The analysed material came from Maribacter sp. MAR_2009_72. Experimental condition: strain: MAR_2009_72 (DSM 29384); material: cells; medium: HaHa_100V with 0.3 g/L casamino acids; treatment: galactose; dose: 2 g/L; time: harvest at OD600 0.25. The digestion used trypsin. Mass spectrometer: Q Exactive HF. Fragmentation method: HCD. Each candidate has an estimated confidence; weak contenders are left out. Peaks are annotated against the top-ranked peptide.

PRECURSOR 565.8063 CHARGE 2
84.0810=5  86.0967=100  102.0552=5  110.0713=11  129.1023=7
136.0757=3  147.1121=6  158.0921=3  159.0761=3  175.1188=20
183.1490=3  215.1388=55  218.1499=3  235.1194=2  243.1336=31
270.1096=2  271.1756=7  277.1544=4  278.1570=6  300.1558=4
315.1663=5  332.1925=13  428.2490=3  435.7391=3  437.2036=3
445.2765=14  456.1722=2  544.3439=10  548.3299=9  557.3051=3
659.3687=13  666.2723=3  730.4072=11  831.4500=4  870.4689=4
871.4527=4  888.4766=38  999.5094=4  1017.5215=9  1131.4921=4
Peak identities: 147.11 (y1) | 218.15 (y2) | 332.19 (y3) | 445.28 (y4) | 544.34 (y5) | 659.37 (y6) | 730.41 (y7) | 831.45 (y8) | 888.48 (y9) | 1017.52 (y10) | 243.13 (b2) | 300.16 (b3) | 129.10 (y1-H2O) | 315.17 (y3-NH3) | 428.25 (y4-NH3) | 870.47 (y9-H2O) | 871.45 (y9-NH3) | 435.74 (y9-H2O++) | 999.51 (y10-H2O) | 215.14 (a2) | 159.08 (int(GT)) | 84.08 (imm K-NH3) | 86.10 (imm L/I) | 102.06 (imm E)
Best candidate: IEGTADVLNAK
Certainty: very strong
Calculated monoisotopic mass: 1129.5979 Da | Intensity explained: 80% | Neutral mass: 1129.598 Da | Residues whose order the peaks leave open: none